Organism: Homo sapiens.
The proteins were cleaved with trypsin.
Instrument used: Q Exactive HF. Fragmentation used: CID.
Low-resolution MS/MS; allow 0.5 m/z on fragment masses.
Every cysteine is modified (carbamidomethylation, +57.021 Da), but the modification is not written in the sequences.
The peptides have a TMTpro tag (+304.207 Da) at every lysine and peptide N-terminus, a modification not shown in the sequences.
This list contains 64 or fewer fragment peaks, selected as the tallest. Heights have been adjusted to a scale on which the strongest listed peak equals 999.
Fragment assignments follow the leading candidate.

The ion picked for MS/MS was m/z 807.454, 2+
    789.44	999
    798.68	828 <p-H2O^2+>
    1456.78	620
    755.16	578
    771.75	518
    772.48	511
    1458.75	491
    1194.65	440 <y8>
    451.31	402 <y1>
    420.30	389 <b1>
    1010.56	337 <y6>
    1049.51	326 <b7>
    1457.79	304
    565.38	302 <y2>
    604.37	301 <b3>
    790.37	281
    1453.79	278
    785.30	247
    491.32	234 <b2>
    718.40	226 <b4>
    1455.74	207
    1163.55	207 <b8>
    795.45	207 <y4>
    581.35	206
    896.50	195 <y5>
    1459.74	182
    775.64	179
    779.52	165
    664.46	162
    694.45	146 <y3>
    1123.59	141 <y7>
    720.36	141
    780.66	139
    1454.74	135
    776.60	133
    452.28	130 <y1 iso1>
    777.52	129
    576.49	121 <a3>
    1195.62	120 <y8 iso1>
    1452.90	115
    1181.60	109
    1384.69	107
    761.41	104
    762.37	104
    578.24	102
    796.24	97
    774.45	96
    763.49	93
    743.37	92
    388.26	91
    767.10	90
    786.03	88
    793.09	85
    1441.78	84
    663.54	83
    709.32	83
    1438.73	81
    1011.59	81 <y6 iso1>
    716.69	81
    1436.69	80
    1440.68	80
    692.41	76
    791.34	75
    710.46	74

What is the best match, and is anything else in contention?
DALNTTENK (confident)

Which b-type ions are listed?
b1, b2, b3, b4, b7 and b8.

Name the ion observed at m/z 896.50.
m/z 896.50 is due to y5, that is, the last 5 residues (TTENK), charge 1+.

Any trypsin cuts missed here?
The peptide contains none.